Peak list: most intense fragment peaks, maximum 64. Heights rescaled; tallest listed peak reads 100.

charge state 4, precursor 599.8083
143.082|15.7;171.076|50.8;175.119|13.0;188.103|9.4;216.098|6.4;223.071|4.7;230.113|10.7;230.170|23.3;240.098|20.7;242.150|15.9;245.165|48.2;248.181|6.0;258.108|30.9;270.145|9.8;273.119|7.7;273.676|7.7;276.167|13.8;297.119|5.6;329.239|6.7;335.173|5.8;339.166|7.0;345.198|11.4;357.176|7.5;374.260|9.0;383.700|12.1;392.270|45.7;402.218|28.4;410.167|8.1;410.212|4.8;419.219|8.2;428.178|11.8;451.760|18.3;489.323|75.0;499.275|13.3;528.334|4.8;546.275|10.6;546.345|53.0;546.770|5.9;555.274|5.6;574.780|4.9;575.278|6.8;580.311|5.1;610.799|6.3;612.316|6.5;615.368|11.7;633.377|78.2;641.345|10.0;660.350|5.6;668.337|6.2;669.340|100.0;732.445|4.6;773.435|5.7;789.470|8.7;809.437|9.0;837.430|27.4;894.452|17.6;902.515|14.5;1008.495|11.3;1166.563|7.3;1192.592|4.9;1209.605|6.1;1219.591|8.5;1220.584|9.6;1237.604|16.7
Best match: (tmt)-DGPP(ox)GPAGNTGAP(ox)GSP(ox)GVSGP(ox)K(tmt) [75%]
Identified fragments:
143.08: internal-P(ox)G-CO
171.08: internal-P(ox)G
188.10: internal-NT-CO
216.10: internal-NT
230.11: internal-TGA
230.17: tag ion
240.10: internal-P(ox)GS-H2O
245.17: y2++
258.11: internal-P(ox)GS
270.15: internal-P(ox)GV
273.12: internal-GNT
273.68: y3++
339.17: internal-P(ox)GPA
345.20: b1
357.18: internal-SP(ox)GV
402.22: b2
428.18: internal-P(ox)GSP(ox)G
451.76: y7++
489.32: y2
499.28: b3
528.33: y3-H2O
546.35: y3
580.31: y10++
612.32: b4
615.37: y4-H2O
633.38: y4
641.35: a5
669.34: b5
732.45: y5
789.47: y6
809.44: a7
837.43: b7
894.45: b8
902.52: y7
1008.50: b9
1166.56: b11
1209.61: a12
1219.59: b12-H2O
1220.58: b12-NH3
1237.60: b12

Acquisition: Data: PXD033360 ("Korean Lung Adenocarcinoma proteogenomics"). The sample material stems from Homo sapiens. Experimental condition: material: lung tissue; clinical group: never-smoker lung adenocarcinoma without EGFR or ALK alteration; extract: tryptic peptides, high-pH reversed-phase fraction, global proteome; fraction: 24. Protease for the digest: trypsin. The mass spectrometer used was Q Exactive, with HCD as the fragmentation method.